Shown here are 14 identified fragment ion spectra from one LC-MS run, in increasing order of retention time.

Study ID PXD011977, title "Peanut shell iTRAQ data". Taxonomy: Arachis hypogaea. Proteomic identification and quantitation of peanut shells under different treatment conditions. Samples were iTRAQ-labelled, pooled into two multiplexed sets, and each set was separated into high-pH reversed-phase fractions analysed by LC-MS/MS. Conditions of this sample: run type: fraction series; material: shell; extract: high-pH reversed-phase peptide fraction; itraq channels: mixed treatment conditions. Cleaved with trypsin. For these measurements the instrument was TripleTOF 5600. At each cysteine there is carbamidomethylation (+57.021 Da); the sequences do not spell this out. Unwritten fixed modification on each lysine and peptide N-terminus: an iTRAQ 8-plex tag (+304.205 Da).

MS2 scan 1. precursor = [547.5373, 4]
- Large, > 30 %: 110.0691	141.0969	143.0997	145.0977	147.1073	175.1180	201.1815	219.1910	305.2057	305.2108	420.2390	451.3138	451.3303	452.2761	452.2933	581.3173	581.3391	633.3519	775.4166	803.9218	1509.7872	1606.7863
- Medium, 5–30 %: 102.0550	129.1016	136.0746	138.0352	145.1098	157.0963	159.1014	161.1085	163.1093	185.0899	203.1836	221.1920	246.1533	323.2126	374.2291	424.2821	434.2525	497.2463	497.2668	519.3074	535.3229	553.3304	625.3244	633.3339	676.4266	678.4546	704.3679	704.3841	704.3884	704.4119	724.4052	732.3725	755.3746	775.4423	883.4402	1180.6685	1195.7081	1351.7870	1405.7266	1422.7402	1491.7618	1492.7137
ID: FEPSAQLRDDVQNHAR (confidence 99%)
Modified residues: only the fixed ones
Chemical formula: C86[13C]7H147N30[15N]O30
Calculated mass: 2186.1135 Da
Precursor neutral mass: 2186.120 Da
Order taken from the database: A5-D10, N13-H14
Identified fragments:
102.0550	Imm-E
110.0691	Imm-H
175.1180	y1
246.1533	y2
305.2108	cleaved tag
424.2821	a1
452.2761	b1
497.2668	y4
553.3304	a2
581.3173	b2
625.3244	y5
732.3725	b10²⁺
755.3746	y13²⁺
803.9218	y14²⁺
1422.7402	y12
1491.7618	y13-H2O
1492.7137	y13-NH3
1606.7863	y14

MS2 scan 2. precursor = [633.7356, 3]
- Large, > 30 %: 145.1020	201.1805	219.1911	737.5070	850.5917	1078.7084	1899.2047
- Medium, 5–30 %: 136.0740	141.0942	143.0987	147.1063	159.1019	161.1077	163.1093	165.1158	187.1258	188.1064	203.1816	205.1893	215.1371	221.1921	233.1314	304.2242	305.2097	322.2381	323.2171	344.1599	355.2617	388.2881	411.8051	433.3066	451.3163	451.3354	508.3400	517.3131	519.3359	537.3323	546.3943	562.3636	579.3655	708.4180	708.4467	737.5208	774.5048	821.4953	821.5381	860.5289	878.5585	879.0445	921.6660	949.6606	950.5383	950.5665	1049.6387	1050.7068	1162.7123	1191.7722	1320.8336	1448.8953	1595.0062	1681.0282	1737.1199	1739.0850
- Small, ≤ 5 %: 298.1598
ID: KLVEIEQK (confidence 99%)
Modified residues: only the fixed ones
Chemical formula: C65[13C]21H151N20[15N]3O23
Calculated mass: 1898.1969 Da
Precursor neutral mass: 1898.185 Da
Order taken from the database: none
Identified fragments:
305.2097	cleaved tag
433.3066	y1-H2O
451.3163	y1
579.3655	y2
708.4180	y3
737.5070	b1
821.4953	y4
850.5917	b2
921.6660	a3
949.6606	b3
950.5383	y5
1050.7068	a4
1078.7084	b4
1162.7123	y7
1191.7722	b5
1320.8336	b6
1448.8953	b7
1899.2047	parent

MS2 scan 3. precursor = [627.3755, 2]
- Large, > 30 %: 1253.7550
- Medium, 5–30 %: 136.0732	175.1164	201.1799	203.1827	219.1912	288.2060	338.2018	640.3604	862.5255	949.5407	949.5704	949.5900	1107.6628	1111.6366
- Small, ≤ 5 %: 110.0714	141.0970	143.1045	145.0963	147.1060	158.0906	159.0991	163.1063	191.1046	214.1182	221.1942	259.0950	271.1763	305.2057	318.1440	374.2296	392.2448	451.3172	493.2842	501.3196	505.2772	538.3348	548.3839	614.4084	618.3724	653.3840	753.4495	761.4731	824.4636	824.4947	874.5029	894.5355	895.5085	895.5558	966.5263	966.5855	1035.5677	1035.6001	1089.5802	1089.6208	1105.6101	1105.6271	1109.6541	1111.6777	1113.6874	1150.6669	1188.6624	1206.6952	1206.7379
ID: STFIAAAIR (confidence 99%)
Modified residues: only the fixed ones
Chemical formula: C50[13C]7H96N15[15N]O15
Calculated mass: 1252.7446 Da
Precursor neutral mass: 1252.736 Da
Order taken from the database: none
Identified fragments:
158.0906	y1-NH3
175.1164	y1
271.1763	y2-NH3
288.2060	y2
392.2448	b1
493.2842	b2
501.3196	y5
614.4084	y6
618.3724	parent-H2O²⁺
640.3604	b3
753.4495	b4
761.4731	y7
824.4947	b5
862.5255	y8
895.5085	b6
1253.7550	parent

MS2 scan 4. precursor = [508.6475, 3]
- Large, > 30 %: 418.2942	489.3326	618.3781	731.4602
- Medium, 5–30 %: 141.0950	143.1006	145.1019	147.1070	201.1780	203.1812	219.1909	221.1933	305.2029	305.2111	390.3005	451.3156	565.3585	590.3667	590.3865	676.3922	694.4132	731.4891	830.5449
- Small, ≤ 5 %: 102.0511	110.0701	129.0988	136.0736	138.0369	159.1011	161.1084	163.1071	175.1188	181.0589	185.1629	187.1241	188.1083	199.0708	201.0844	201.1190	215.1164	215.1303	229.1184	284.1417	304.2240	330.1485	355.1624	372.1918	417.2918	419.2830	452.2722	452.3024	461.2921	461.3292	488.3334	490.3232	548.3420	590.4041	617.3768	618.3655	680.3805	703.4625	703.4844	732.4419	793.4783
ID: IAELVENK (confidence 99%)
Modified residues: only the fixed ones
Chemical formula: C54[13C]14H118N16[15N]2O20
Calculated mass: 1522.9180 Da
Precursor neutral mass: 1522.921 Da
Order taken from the database: none
Identified fragments:
229.1184	internal-VE
305.2111	cleaved tag
390.3005	a1
418.2942	b1
451.3156	y1
489.3326	b2
548.3420	y2-NH3
565.3585	y2
590.3865	a3
618.3781	b3
676.3922	y3-H2O
694.4132	y3
703.4625	a4
731.4602	b4
793.4783	y4
830.5449	b5

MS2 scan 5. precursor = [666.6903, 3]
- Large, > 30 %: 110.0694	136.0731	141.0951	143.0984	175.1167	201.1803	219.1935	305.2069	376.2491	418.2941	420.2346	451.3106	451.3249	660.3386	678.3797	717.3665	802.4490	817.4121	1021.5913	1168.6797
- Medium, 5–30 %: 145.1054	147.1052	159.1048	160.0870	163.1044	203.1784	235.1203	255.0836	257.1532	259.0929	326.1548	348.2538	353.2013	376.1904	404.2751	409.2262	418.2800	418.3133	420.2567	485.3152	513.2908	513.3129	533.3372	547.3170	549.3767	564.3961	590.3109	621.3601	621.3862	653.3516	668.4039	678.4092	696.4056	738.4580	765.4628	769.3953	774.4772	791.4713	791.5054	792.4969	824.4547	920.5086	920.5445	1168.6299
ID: AHM(+15.99)GIFTELGVLYAR (confidence 99%)
Modified residues: oxidation on M3
Chemical formula: C84[13C]7H144N23[15N]O24S
Calculated mass: 1997.0711 Da
Precursor neutral mass: 1997.049 Da
Order taken from the database: F6-T7, V11-L12, Y13-A14
Identified fragments:
110.0694	Imm-H
136.0731	Imm-Y
175.1167	y1
257.1532	b2²⁺
348.2538	a1
376.2491	b1
409.2262	y3
485.3152	a2
513.3129	b2
621.3601	y5
660.3386	b3
678.3797	y6
717.3665	b4
791.4713	y7
920.5086	y8
1168.6299	y10

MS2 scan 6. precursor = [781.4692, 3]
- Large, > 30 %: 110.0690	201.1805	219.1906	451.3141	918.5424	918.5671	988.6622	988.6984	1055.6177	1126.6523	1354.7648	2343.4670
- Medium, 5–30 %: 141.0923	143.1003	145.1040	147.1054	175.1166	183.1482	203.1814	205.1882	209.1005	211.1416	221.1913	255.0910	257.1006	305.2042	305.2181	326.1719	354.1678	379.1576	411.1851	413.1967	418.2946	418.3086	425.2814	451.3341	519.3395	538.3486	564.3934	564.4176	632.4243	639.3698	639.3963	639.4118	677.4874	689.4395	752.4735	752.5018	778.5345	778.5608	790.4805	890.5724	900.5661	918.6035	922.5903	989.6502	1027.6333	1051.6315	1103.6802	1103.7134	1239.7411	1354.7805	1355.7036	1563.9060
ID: LTIGTQHALDPLTLIK (confidence 99%)
Modified residues: only the fixed ones
Chemical formula: C93[13C]14H184N26[15N]2O29
Calculated mass: 2341.4194 Da
Precursor neutral mass: 2341.386 Da
Order taken from the database: T5-Q6, P11-L12
Identified fragments:
110.0690	Imm-H
326.1719	internal-LDP
418.2946	b1
451.3141	y1
519.3395	b2
564.3934	y2
632.4243	b3
677.4874	y3
689.4395	b4
778.5345	y4
918.5671	b6
988.6622	y6
1055.6177	b7
1103.7134	y7
1126.6523	b8
1239.7411	b9
1354.7648	b10

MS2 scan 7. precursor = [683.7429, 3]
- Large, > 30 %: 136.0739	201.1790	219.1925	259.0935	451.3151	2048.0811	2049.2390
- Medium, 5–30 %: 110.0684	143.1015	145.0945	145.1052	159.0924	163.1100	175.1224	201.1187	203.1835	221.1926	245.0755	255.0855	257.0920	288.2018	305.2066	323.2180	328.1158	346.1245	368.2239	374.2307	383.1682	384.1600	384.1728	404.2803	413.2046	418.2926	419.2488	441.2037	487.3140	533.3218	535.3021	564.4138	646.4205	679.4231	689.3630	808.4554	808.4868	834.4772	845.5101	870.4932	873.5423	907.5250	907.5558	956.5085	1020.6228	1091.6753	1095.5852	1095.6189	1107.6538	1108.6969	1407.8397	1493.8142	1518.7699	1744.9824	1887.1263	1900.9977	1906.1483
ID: IDLQALANKLEGR (confidence 90%)
Modified residues: only the fixed ones
Chemical formula: C76[13C]14H157N25[15N]2O26
Calculated mass: 2048.2203 Da
Precursor neutral mass: 2048.207 Da
Order taken from the database: Q4-A5, N8-G12
Identified fragments:
175.1224	y1
418.2926	b1
533.3218	b2
646.4205	b3
845.5101	b5
1020.6228	y6
1091.6753	y7
2049.2390	parent

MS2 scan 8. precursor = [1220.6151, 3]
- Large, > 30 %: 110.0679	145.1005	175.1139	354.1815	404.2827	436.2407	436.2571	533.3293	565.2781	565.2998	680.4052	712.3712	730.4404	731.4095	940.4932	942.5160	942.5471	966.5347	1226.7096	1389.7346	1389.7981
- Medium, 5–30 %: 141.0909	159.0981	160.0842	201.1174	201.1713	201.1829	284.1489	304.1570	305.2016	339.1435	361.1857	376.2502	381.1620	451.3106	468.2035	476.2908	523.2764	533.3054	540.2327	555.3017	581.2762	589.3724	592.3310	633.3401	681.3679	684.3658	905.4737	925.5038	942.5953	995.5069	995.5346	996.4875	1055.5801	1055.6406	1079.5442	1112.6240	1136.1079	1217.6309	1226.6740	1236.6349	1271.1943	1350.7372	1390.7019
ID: VEFSNNLQILDLSHNEIYGNIPQQLTTVR (confidence 90%)
Modified residues: only the fixed ones
Chemical formula: C155[13C]7H259N44[15N]O51
Calculated mass: 3658.9262 Da
From protein: Leucine-rich repeat-containing N-terminal plant-type domain-containing protein (Ahy_B03g062141, A0A444ZT34)
Precursor neutral mass: 3658.823 Da
Order taken from the database: S4-N6, L7-Q8, I9-E16, G19-N20, P22-Q24, T26-R29
Identified fragments:
339.1435	internal-SHN
354.1815	internal-PQQ
404.2827	b1
476.2908	y4
533.3293	b2
589.3724	y5
680.4052	b3
925.5038	y8-NH3
942.5471	y8
995.5069	b6
1055.6406	y9
1079.5442	b16²⁺
1136.1079	b17²⁺
1217.6309	b18²⁺
1226.6740	y11
1236.6349	b8
1389.7346	y12

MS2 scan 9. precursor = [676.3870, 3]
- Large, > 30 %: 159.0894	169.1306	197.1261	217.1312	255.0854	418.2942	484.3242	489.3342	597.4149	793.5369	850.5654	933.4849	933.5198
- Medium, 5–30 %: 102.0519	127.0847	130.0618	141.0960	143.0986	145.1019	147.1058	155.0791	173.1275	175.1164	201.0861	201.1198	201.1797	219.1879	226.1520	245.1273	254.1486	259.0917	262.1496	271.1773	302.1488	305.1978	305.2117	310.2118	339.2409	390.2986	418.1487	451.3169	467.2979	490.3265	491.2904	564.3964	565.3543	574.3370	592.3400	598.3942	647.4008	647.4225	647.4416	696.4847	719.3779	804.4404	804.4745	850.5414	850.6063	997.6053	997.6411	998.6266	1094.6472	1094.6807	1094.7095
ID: IAWEEPFGPVLPVIR (confidence 99%)
Modified residues: only the fixed ones
Chemical formula: C91[13C]7H151N22[15N]O23
Calculated mass: 2026.1558 Da
Precursor neutral mass: 2026.139 Da
Order taken from the database: W3-E4, P12-I14
Identified fragments:
159.0894	Imm-W
175.1164	y1
197.1261	internal-PV
217.1312	internal-PF-CO
245.1273	internal-PF
254.1486	internal-GPV
259.0917	internal-EE
271.1773	y2-NH3
302.1488	internal-PFG
305.2117	cleaved tag
310.2118	internal-PVL
390.2986	a1
418.2942	b1
467.2979	y4-NH3
484.3242	y4
489.3342	b2
597.4149	y5
647.4225	a3
696.4847	y6
793.5369	y7
804.4404	b4
850.5414	y8
933.4849	b5
997.6053	y9
1094.6807	y10

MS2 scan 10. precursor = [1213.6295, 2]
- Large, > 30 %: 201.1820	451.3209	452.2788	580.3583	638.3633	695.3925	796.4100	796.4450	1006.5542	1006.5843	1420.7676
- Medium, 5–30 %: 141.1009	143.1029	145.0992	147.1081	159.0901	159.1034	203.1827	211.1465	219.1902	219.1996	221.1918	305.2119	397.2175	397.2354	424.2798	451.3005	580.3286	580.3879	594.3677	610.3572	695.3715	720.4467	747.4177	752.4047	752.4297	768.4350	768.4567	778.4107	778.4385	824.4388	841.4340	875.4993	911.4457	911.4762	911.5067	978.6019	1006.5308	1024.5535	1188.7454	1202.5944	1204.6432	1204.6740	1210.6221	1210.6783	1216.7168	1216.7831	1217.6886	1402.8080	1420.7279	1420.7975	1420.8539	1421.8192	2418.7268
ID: FWGTPLPLWISEDEK (confidence 99%)
Modified residues: only the fixed ones
Chemical formula: C102[13C]14H172N24[15N]2O30
Calculated mass: 2425.3143 Da
Precursor neutral mass: 2425.244 Da
Order taken from the database: P5-L6, P7-L8
Identified fragments:
159.0901	Imm-W
211.1465	internal-PL
305.2119	cleaved tag
424.2798	a1
451.3209	y1
452.2788	b1
580.3583	y2
610.3572	a2
638.3633	b2
695.3715	b3
695.3925	y3
720.4467	internal-PLPLWI
768.4350	a4
778.4107	b4-H2O
796.4450	b4
824.4388	y4
911.4762	y5
1006.5308	y6-H2O
1006.5542	b6
1024.5535	y6
1204.6740	parent-H2O²⁺
1210.6221	y7
1216.7168	b8
1402.8080	b9
1420.7676	y9

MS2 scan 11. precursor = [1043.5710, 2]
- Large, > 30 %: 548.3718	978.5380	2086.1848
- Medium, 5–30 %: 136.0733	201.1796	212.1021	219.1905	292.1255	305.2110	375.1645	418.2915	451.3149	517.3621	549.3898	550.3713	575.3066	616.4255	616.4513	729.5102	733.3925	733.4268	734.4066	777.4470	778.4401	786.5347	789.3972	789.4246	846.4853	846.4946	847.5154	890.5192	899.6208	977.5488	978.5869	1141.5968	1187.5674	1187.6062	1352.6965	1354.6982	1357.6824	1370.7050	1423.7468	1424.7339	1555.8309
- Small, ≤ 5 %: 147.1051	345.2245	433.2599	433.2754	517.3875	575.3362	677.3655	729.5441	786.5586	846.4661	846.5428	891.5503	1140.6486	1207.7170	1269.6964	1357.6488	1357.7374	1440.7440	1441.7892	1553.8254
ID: LVVLGIPWDVDTEGLR (confidence 99%)
Modified residues: only the fixed ones
Chemical formula: C89[13C]7H156N23[15N]O27
Calculated mass: 2085.1777 Da
Precursor neutral mass: 2085.127 Da
Order taken from the database: P7-D9, V10-D11, T12-E13, G14-R16
Identified fragments:
305.2110	cleaved tag
345.2245	y3
418.2915	b1
517.3621	b2
575.3066	y5
616.4255	b3
729.5102	b4
786.5347	b5
789.3972	y7
899.6208	b6
1187.5674	y10
1357.6824	y12
2086.1848	parent

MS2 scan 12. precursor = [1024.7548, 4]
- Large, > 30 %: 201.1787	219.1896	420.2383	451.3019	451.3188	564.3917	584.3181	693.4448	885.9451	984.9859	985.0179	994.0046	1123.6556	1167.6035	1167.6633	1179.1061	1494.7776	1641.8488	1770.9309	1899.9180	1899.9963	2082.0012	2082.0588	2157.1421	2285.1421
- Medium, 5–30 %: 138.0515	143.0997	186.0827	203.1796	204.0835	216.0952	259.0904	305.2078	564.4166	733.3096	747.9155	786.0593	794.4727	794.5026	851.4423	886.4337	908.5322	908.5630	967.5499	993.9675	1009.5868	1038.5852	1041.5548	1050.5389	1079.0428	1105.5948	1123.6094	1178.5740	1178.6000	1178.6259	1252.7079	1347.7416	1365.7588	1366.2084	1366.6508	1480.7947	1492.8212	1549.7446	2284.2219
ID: DKDAEPTEFEESIGQALFDLENTNTELK (confidence 99%)
Modified residues: only the fixed ones
Chemical formula: C158[13C]21H283N42[15N]3O63
Calculated mass: 4095.0940 Da
From protein: 40S ribosomal protein S7 (Ahy_B05g075091, A0A444Z0F7)
Precursor neutral mass: 4094.990 Da
Order taken from the database: K2-D3, P6-T7, L17-F18, L20-E21
Identified fragments:
259.0904	internal-EE
420.2383	b1
451.3188	y1
564.3917	y2
584.3181	b5²⁺
693.4448	y3
794.5026	y4
885.9451	b10²⁺
908.5322	y5
967.5499	b3
984.9859	b12-H2O²⁺
994.0046	b12²⁺
1009.5868	y6
1038.5852	b4
1050.5389	b13²⁺
1079.0428	b14²⁺
1105.5948	y7-H2O
1123.6094	y7
1167.6633	b5
1178.6000	b16²⁺
1179.1061	b16²⁺ iso1
1347.7416	b7-H2O
1365.7588	b7
1366.2084	b19²⁺
1480.7947	y10
1494.7776	b8
1641.8488	b9
1770.9309	b10
1899.9180	b11
2082.0588	b13-H2O
2285.1421	b15

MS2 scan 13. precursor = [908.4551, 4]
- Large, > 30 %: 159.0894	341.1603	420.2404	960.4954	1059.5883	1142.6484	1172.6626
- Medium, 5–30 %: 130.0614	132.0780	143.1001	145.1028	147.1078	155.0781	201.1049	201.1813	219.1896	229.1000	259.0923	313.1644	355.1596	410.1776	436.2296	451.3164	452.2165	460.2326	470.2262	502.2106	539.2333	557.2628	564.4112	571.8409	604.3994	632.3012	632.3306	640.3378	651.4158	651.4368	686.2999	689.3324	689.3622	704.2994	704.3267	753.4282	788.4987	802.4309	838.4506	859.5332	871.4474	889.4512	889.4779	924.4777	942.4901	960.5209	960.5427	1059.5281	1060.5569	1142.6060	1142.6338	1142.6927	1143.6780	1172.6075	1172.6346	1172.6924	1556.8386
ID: DPNGISAVIPGWFSEISPMWPGEAHSLK (confidence 90%)
Modified residues: only the fixed ones
Chemical formula: C153[13C]14H252N40[15N]2O46S
Calculated mass: 3629.8802 Da
From protein: spermidine synthase (Ahy_A05g025310, A0A445D8G8)
Precursor neutral mass: 3629.791 Da
Order taken from the database: P2-W12, F13-S17, P18-W20, P21-E23
Identified fragments:
159.0894	Imm-W
341.1603	internal-PGW
355.1596	internal-PGEA
420.2404	b1
451.3164	y1
502.2106	internal-SPMW
564.4112	y2
651.4368	y3
788.4987	y4
859.5332	y5
871.4474	b6-NH3
942.4901	b7-NH3
1060.5569	y16²⁺
1142.6484	y8
1556.8386	y11

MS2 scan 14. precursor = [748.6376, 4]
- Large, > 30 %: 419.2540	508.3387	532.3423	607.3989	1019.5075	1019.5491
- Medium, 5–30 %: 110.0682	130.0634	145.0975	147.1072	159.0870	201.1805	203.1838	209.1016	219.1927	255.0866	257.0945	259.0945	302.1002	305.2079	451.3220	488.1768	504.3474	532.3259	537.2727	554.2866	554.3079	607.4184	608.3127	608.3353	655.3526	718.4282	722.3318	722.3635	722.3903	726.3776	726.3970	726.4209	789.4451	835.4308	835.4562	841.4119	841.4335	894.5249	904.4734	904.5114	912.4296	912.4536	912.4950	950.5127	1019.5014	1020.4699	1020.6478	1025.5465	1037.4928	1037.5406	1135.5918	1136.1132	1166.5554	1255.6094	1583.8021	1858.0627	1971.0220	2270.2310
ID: STDNLNSFASQLVSVVLADATPAGGPR (confidence 90%)
Modified residues: only the fixed ones
Chemical formula: C122[13C]7H211N36[15N]O44
Calculated mass: 2990.5616 Da
From protein: Serpin domain-containing protein (Ahy_A08g037862, A0A445BS04)
Precursor neutral mass: 2990.521 Da
Order taken from the database: S1-D3, N6-V16, P22-R27
Identified fragments:
537.2727	y6-NH3
554.2866	y12-NH3²⁺
554.3079	y6
608.3127	b3
655.3526	y7
722.3635	b4
726.3970	y8
835.4562	b5
841.4119	y9
912.4536	y10
1019.5014	b7-NH3
1025.5465	y11
1135.5918	y23²⁺
1166.5554	b8-NH3
2270.2310	y23